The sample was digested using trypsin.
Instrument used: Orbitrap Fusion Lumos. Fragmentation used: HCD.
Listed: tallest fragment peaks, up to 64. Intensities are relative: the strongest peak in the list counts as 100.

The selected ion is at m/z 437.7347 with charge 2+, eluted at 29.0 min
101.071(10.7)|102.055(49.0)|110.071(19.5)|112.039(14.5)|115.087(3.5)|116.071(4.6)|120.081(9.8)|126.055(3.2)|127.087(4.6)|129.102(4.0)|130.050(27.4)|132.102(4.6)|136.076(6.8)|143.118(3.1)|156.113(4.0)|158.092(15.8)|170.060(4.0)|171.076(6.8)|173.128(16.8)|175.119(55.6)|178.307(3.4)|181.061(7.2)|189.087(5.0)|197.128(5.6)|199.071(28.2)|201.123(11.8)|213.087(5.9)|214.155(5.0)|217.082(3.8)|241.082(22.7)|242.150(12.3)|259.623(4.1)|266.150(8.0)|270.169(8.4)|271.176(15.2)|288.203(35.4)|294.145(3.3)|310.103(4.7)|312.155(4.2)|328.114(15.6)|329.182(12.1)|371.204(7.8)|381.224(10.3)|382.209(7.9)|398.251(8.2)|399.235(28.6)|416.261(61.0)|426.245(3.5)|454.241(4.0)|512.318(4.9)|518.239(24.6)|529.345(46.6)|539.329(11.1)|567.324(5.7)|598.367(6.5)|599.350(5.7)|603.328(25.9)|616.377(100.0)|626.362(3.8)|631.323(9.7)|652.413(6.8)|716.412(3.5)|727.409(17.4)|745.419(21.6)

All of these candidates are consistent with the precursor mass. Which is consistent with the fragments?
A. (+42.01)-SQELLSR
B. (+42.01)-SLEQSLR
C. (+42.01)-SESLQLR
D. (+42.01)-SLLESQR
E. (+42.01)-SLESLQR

C, i.e. (+42.01)-SESLQLR. The b and y ions that match come to 3 for A, 4 for B, 7 for C, 3 for D and 4 for E.

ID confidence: very strong, 99%
What each peak is:
175.12: y1
288.20: y2
416.26: y3
529.35: y4
616.38: y5
745.42: y6
130.05: b1
158.09: y1-NH3
271.18: y2-NH3
398.25: y3-H2O
399.24: y3-NH3
512.32: y4-NH3
598.37: y5-H2O
599.35: y5-NH3
727.41: y6-H2O
241.08: b2-H2O
328.11: b3-H2O
102.06: a1
173.13: SL-CO internal
189.09: ES-CO internal
199.07: ES-H2O internal
201.12: SL internal
214.16: LQ-CO internal
217.08: ES internal
242.15: LQ internal
329.18: SLQ internal
101.07: immonium Q